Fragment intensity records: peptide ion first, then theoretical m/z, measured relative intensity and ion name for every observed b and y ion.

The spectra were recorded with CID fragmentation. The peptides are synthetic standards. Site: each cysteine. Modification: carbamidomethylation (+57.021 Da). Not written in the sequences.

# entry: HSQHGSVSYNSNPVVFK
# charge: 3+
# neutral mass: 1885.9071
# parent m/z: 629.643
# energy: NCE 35
idx|MZ|rel_int|Annotation
1|1397.71|1|y13
2|1298.55|2|b12
3|1253.65|4|y11
4|1184.51|1|b11
5|1154.58|37|y10
6|1097.48|2|b10
7|1067.55|34|y9
8|983.43|11|b9
9|904.49|98|y8
10|870.91|35|b16 2+
11|831.92|2|y15 2+
12|820.37|14|b8
13|790.45|83|y7
14|767.89|2|y14 2+
15|733.34|35|b7
16|703.41|46|y6
17|699.36|6|y13 2+
18|698.31|15|b13 2+
19|649.78|54|b12 2+
20|634.27|4|b6
21|592.76|52|b11 2+
22|589.37|87|y5
23|577.80|10|y10 2+
24|549.24|100|b10 2+
25|547.24|6|b5
26|534.28|16|y9 2+
27|492.32|43|y4
28|492.22|43|b9 2+
29|490.22|19|b4
30|452.75|6|y8 2+
31|410.69|41|b8 2+
32|393.25|31|y3
33|367.17|30|b7 2+
34|353.16|24|b3
35|352.21|2|y6 2+
36|317.64|35|b6 2+
37|295.19|14|y5 2+
38|294.18|37|y2
39|274.12|10|b5 2+
40|246.66|1|y4 2+
41|245.61|10|b4 2+
42|225.10|2|b2
43|197.13|1|y3 2+
//

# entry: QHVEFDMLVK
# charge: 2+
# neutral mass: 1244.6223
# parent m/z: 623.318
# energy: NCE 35
idx|MZ|rel_int|Annotation
1|1117.57|5|y9
2|1099.52|10|b9
3|1000.46|5|b8
4|980.51|92|y8
5|887.37|6|b7
6|881.44|65|y7
7|756.33|8|b6
8|752.40|44|y6
9|605.33|100|y5
10|559.29|23|y9 2+
11|550.27|2|b9 2+
12|500.73|3|b8 2+
13|494.24|4|b4
14|490.31|37|y4
15|444.19|1|b7 2+
16|441.23|3|y7 2+
17|378.67|1|b6 2+
18|365.19|13|b3
19|359.27|10|y3
20|321.16|1|b5 2+
21|303.17|1|y5 2+
22|266.12|14|b2
23|246.18|7|y2
//

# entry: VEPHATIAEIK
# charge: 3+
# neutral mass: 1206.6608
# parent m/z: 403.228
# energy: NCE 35
idx|MZ|rel_int|Annotation
1|948.48|1|b9
2|882.50|1|y8
3|819.44|1|b8
4|748.40|1|b7
5|745.45|1|y7
6|674.41|1|y6
7|635.31|1|b6
8|573.36|1|y5
9|554.80|3|y10 2+
10|534.27|1|b5
11|531.28|1|b10 2+
12|490.28|100|y9 2+
13|474.74|5|b9 2+
14|463.23|1|b4
15|460.28|2|y4
16|441.76|2|y8 2+
17|410.22|1|b8 2+
18|389.24|1|y3
19|373.23|1|y7 2+
20|337.71|1|y6 2+
21|326.17|1|b3
22|318.16|1|b6 2+
23|287.18|1|y5 2+
24|267.64|1|b5 2+
25|260.20|6|y2
26|232.12|1|b4 2+
27|229.12|16|b2
28|195.12|1|y3 2+
29|147.11|1|y1
//

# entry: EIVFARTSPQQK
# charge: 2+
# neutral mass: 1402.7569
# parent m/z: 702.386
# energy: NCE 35
idx|MZ|rel_int|Annotation
1|1274.72|1|y11
2|1257.66|36|b11
3|1161.64|33|y10
4|1129.60|63|b10
5|1062.57|56|y9
6|1001.54|3|b9
7|915.50|43|y8
8|904.49|96|b8
9|844.46|23|y7
10|817.46|16|b7
11|716.41|19|b6
12|688.36|21|y6
13|637.86|52|y11 2+
14|629.33|9|b11 2+
15|587.31|18|y5
16|581.32|100|y10 2+
17|565.30|2|b10 2+
18|560.31|2|b5
19|531.79|48|y9 2+
20|501.27|16|b9 2+
21|500.28|76|y4
22|489.27|2|b4
23|458.25|5|y8 2+
24|452.75|1|b8 2+
25|422.74|1|y7 2+
26|409.23|1|b7 2+
27|403.23|16|y3
28|342.20|9|b3
29|275.17|14|y2
30|243.13|20|b2
//

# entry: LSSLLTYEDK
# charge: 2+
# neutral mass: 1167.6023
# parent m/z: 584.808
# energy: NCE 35
idx|MZ|rel_int|Annotation
1|1055.53|16|y9
2|1022.50|4|b9
3|968.49|86|y8
4|907.48|4|b8
5|881.46|17|y7
6|778.43|3|b7
7|768.38|81|y6
8|655.29|100|y5
9|615.37|9|b6
10|554.25|33|y4
11|528.27|2|y9 2+
12|514.32|27|b5
13|484.75|8|y8 2+
14|441.23|1|y7 2+
15|401.24|13|b4
16|391.18|7|y3
17|384.69|4|y6 2+
18|328.15|1|y5 2+
19|288.16|4|b3
20|262.14|8|y2
21|201.12|14|b2
//

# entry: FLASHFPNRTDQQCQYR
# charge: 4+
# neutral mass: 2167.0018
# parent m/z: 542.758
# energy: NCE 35
idx|MZ|rel_int|Annotation
1|1286.63|1|b11
2|997.45|1|b16 2+
3|997.42|1|y7
4|954.43|1|y15 2+
5|915.92|5|b15 2+
6|914.45|1|b8
7|882.39|2|y6
8|875.40|1|y13 2+
9|851.89|1|b14 2+
10|806.87|7|y12 2+
11|800.41|1|b7
12|771.88|6|b13 2+
13|754.33|2|y5
14|733.33|42|y11 2+
15|707.85|9|b12 2+
16|703.36|2|b6
17|684.81|3|y10 2+
18|674.32|20|y16 3+
19|665.30|1|b16 3+
20|643.82|3|b11 2+
21|627.79|7|y9 2+
22|626.27|10|y4
23|612.94|15|y14 3+
24|610.95|1|b15 3+
25|586.30|1|b10 2+
26|583.93|20|y13 3+
27|568.26|4|b14 3+
28|556.29|6|b5
29|549.74|1|y8 2+
30|535.78|1|b9 2+
31|514.92|100|b13 3+
32|499.21|2|y7 2+
33|489.22|8|y11 3+
34|472.23|3|b12 3+
35|466.24|7|y3
36|457.73|1|b8 2+
37|441.70|2|y6 2+
38|429.55|5|b11 3+
39|419.23|1|b4
40|391.21|1|b10 3+
41|377.67|1|y5 2+
42|357.52|1|b9 3+
43|352.18|4|b6 2+
44|338.18|10|y2
45|332.20|2|b3
46|313.64|2|y4 2+
47|261.16|25|b2
48|175.12|1|y1
//

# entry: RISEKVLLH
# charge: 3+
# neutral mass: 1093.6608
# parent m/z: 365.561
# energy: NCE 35
idx|MZ|rel_int|Annotation
1|826.51|2|b7
2|825.48|1|y7
3|738.45|1|y6
4|713.43|5|b6
5|614.36|51|b5
6|609.41|5|y5
7|486.27|92|b4
8|481.31|83|y4
9|470.30|47|b8 2+
10|413.76|20|b7 2+
11|382.24|71|y3
12|357.22|77|b3
13|357.22|77|b6 2+
14|307.68|6|b5 2+
15|305.21|29|y5 2+
16|270.19|22|b2
17|269.16|34|y2
18|241.16|37|y4 2+
19|191.63|1|y3 2+
20|156.08|100|y1
//

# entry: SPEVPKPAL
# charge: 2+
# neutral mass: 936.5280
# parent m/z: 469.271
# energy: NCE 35
idx|MZ|rel_int|Annotation
1|850.50|1|y8
2|806.44|5|b8
3|753.45|14|y7
4|735.40|3|b7
5|638.35|2|b6
6|624.41|16|y6
7|525.34|100|y5
8|510.26|1|b5
9|428.29|3|y4
10|425.76|23|y8 2+
11|413.20|47|b4
12|403.72|8|b8 2+
13|377.23|1|y7 2+
14|368.21|4|b7 2+
15|314.13|22|b3
16|312.71|1|y6 2+
17|300.19|10|y3
18|263.17|11|y5 2+
19|203.14|1|y2
20|185.09|10|b2
21|132.10|1|y1
//

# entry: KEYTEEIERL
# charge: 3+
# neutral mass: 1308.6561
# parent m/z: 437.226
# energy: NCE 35
idx|MZ|rel_int|Annotation
1|1052.53|1|y8
2|893.43|1|b7
3|780.34|48|b6
4|659.37|28|y5
5|651.30|36|b5
6|591.29|4|y9 2+
7|589.79|31|b9 2+
8|530.33|59|y4
9|522.26|14|b4
10|511.74|10|b8 2+
11|447.22|26|b7 2+
12|445.23|1|y7 2+
13|421.21|9|b3
14|417.25|100|y3
15|394.71|4|y6 2+
16|390.67|49|b6 2+
17|330.19|23|y5 2+
18|326.15|17|b5 2+
19|288.20|16|y2
20|265.67|40|y4 2+
21|258.14|3|b2
22|211.11|1|b3 2+
23|209.13|2|y3 2+
24|132.10|5|y1
//

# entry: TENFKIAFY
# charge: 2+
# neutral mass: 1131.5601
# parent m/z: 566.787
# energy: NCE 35
idx|MZ|rel_int|Annotation
1|1031.52|1|y8
2|951.49|65|b8
3|902.48|100|y7
4|804.43|57|b7
5|788.43|22|y6
6|733.39|13|b6
7|641.37|26|y5
8|620.30|5|b5
9|516.26|2|y8 2+
10|513.27|7|y4
11|492.21|17|b4
12|476.25|12|b8 2+
13|451.74|7|y7 2+
14|402.72|1|b7 2+
15|400.19|5|y3
16|394.72|1|y6 2+
17|367.20|1|b6 2+
18|345.14|6|b3
19|329.15|47|y2
20|321.19|1|y5 2+
21|231.10|38|b2
22|182.08|19|y1
//

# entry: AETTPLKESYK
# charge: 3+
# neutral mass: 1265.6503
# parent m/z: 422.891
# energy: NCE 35
idx|MZ|rel_int|Annotation
1|957.49|1|b9
2|870.46|1|b8
3|864.48|1|y7
4|767.43|1|y6
5|741.41|1|b7
6|654.35|1|y5
7|613.32|1|b6
8|598.31|11|y10 2+
9|560.78|1|b10 2+
10|533.79|100|y9 2+
11|526.25|1|y4
12|500.24|1|b5
13|483.27|3|y8 2+
14|479.25|1|b9 2+
15|432.74|5|y7 2+
16|403.18|1|b4
17|397.21|1|y3
18|371.21|1|b7 2+
19|327.68|1|y5 2+
20|310.18|1|y2
21|302.13|1|b3
22|263.63|1|y4 2+
23|201.09|13|b2
24|199.11|1|y3 2+
25|147.11|1|y1
//

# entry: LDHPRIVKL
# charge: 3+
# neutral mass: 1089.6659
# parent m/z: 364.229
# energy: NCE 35
idx|MZ|rel_int|Annotation
1|831.48|1|b7
2|732.42|1|b6
3|725.50|4|y6
4|628.45|1|y5
5|619.33|1|b5
6|489.30|94|y8 2+
7|472.35|2|y4
8|431.78|100|y7 2+
9|416.25|2|b7 2+
10|366.71|8|b6 2+
11|359.27|1|y3
12|314.73|1|y5 2+
13|310.17|1|b5 2+
14|260.20|2|y2
15|229.12|13|b2
16|183.59|7|b3 2+
17|180.14|1|y3 2+
18|132.10|3|y1
19|130.60|1|y2 2+
//

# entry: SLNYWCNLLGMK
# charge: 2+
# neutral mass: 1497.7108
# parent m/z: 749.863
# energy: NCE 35
idx|MZ|rel_int|Annotation
1|1352.61|14|b11
2|1298.60|14|y10
3|1221.57|5|b10
4|1184.56|35|y9
5|1164.55|16|b9
6|1051.47|7|b8
7|1021.50|100|y8
8|938.38|3|b7
9|835.42|74|y7
10|824.34|7|b6
11|706.35|9|y11 2+
12|675.39|27|y6
13|664.31|22|b5
14|649.80|56|y10 2+
15|592.78|4|y9 2+
16|561.34|10|y5
17|511.25|3|y8 2+
18|478.23|21|b4
19|448.26|18|y4
20|418.21|1|y7 2+
21|338.20|1|y6 2+
22|335.17|22|y3
23|315.17|10|b3
24|278.15|7|y2
//